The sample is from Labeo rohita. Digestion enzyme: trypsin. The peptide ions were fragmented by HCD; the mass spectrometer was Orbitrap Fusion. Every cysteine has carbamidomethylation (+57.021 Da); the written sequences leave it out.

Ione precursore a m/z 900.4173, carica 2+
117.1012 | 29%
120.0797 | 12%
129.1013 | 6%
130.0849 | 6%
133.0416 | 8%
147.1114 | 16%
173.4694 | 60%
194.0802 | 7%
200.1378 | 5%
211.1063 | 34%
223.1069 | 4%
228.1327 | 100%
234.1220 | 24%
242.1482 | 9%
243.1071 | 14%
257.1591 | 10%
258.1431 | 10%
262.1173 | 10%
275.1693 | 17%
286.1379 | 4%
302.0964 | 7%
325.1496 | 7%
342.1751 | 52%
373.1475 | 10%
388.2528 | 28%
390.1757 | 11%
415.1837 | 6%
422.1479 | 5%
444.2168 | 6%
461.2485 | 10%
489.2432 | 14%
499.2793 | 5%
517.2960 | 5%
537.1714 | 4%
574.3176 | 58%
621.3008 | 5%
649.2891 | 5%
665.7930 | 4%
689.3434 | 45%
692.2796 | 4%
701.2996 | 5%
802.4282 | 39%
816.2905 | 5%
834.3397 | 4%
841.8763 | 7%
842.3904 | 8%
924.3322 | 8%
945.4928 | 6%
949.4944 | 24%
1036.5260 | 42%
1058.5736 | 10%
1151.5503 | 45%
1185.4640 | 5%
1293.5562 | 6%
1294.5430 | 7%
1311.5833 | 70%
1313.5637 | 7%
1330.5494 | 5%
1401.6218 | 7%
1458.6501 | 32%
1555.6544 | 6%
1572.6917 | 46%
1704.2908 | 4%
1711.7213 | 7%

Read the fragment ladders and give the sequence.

The precursor ion at m/z 900.4173 carries charge 2+, so its neutral mass is 1798.820 Da.

We read the y series from the C-terminus, starting from water plus a proton (19.018):
y1 147.1114: +128.0936 = K
y2 275.1693: +128.0579 = Q
y3 388.2528: +113.0835 = L/I
y4 517.2960: +129.0432 = E
y5 574.3176: +57.0216 = G
y6 689.3434: +115.0258 = D
y7 802.4282: +113.0848 = L/I
y8 949.4944: +147.0662 = F
y9 1036.5260: +87.0316 = S
y10 1151.5503: +115.0243 = D
y11 1311.5833: +160.0330 = C(+57.02)
y12 1458.6501: +147.0668 = F
y13 1572.6917: +114.0416 = N
End of the y ladder to MH+: 227.14 = a gap that could be A + R, or L/I + N, or Q + V

b ladder, read from the N-terminal end, beginning with a proton (1.007):
b2 228.1327: +227.1254 = a gap that could be A + R, or L/I + N, or Q + V
b3 342.1751: +114.0424 = N
b4 489.2432: +147.0681 = F

From these steps alone: <227.1254>NFCDSFLDGELQK. L is written for L/I.

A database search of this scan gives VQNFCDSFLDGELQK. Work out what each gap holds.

VQ accounts for the 227.1254 gap (calc. 227.127).
Calculated mass 1798.820 Da; observed 1798.820 Da.

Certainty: 0.99
Ions assigned:
* 147.1114 = y1+ +K
* 275.1693 = y2+ +Q
* 388.2528 = y3+ +L
* 517.2960 = y4+ +E
* 574.3176 = y5+ +G
* 689.3434 = y6+ +D
* 802.4282 = y7+ +L
* 949.4944 = y8+ +F
* 1036.5260 = y9+ +S
* 1151.5503 = y10+ +D
* 1311.5833 = y11+ +C
* 1458.6501 = y12+ +F
* 1572.6917 = y13+ +N
* 228.1327 = b2+ +VQ
* 342.1751 = b3+ +N
* 489.2432 = b4+ +F
* 129.1013 = y1-H2O+
* 130.0849 = y1-NH3+
* 257.1591 = y2-H2O+
* 258.1431 = y2-NH3+
* 1555.6544 = y13-NH3+
* 841.8763 = y14-H2O++
* 211.1063 = b2-NH3+
* 325.1496 = b3-NH3+
* 200.1378 = a2+
* 461.2485 = a4+
* 234.1220 = internal NF-CO
* 242.1482 = internal LQ
* 243.1071 = internal QN
* 262.1173 = internal NF
* 286.1379 = internal LDG
* 302.0964 = internal DGE
* 390.1757 = internal QNF
* 415.1837 = internal LDGE
* 422.1479 = internal NFC
* 537.1714 = internal NFCD
* 120.0797 = immonium F
* 133.0416 = immonium C(cam)